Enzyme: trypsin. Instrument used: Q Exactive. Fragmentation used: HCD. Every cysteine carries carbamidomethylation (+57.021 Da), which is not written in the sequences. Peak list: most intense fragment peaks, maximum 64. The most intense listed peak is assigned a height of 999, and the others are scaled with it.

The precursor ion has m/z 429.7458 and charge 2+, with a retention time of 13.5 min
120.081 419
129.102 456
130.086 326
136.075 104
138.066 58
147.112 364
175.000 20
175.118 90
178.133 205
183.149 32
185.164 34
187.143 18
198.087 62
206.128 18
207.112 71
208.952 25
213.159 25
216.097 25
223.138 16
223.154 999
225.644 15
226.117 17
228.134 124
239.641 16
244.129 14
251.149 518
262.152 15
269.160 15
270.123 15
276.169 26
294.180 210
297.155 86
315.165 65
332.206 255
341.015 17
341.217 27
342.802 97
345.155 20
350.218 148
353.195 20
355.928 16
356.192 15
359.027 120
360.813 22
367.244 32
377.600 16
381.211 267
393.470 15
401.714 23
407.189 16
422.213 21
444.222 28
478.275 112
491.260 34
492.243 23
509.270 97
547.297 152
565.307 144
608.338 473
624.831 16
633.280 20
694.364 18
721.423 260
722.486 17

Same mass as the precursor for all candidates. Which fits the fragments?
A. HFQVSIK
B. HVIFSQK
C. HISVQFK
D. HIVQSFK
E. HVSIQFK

D.

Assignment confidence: firm
Peak labels:
223.154 → a2
251.149 → b2
608.338 → y5
129.102 → y1-H2O
120.081 → Imm-F
147.112 → y1
130.086 → y1-NH3
381.211 → y3
721.423 → y6
332.206 → b3-H2O
294.180 → y2
547.297 → b5-H2O
350.218 → b3
565.307 → b5
228.134 → VQ internal
478.275 → b4
509.270 → y4
297.155 → VQS-H2O internal
315.165 → VQS internal
198.087 → QS-H2O internal
491.260 → y4-H2O
185.164 → IV-CO internal
341.217 → IVQ internal
276.169 → y2-H2O
216.097 → QS internal
213.159 → IV internal
492.243 → y4-NH3
694.364 → b6-H2O
239.641 → b4 2+